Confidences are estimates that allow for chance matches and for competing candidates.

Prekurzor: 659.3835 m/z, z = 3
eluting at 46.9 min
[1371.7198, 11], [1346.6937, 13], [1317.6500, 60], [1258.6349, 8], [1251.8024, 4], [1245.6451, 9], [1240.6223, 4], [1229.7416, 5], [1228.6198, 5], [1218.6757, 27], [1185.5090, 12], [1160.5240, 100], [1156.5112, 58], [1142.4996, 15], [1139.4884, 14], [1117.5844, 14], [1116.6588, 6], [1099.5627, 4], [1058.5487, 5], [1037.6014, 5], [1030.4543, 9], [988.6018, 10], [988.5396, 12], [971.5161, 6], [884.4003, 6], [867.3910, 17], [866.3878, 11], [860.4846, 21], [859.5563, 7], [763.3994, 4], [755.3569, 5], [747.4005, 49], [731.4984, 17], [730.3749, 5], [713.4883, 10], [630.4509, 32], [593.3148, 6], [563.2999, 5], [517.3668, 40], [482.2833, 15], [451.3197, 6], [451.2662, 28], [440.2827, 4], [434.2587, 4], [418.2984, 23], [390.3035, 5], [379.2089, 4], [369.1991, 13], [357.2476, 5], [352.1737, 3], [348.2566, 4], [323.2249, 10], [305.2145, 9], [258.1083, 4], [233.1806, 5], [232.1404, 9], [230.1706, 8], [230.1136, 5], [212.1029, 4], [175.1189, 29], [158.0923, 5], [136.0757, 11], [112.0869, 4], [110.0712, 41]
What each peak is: 175.12 is y1 +R | 232.14 is y2 +G | 369.20 is y3 +H | 482.28 is y4 +L | 747.40 is y6 +HQ | 860.48 is y7 +L | 988.54 is y8 +Q | 1117.58 is y9 +E | 1245.65 is y10 +Q | 1346.69 is y11 +T | 418.30 is b1 +(+304.21)-L | 517.37 is b2 +V | 630.45 is b3 +L | 731.50 is b4 +T | 859.56 is b5 +Q | 988.60 is b6 +E | 1116.66 is b7 +Q | 1229.74 is b8 +L | 158.09 is y1-NH3 | 352.17 is y3-NH3 | 593.31 is y5-NH3 | 730.37 is y6-NH3 | 971.52 is y8-NH3 | 1228.62 is y10-NH3 | 713.49 is b4-H2O | 390.30 is a1 | 212.10 is internal TQ-H2O | 230.11 is internal TQ | 258.11 is internal QE | 379.21 is internal QLH | 110.07 is imm(H) | 112.09 is imm(R-NH3) | 305.21 is cleaved tag
Call: (+304.21)-LVLTQEQLHQLHGR
Estimated confidence: firm, 99%
Mods: a TMTpro tag on the N-terminus
Elemental formula: C81[13C]7H147N25[15N]2O24
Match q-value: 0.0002
Measured neutral mass: 1975.129 Da

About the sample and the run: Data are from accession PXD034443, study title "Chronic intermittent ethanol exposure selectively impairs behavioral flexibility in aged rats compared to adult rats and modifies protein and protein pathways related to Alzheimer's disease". The sample under study is from Rattus norvegicus. Proteolytic enzyme: trypsin. Analysis was carried out on Q Exactive HF.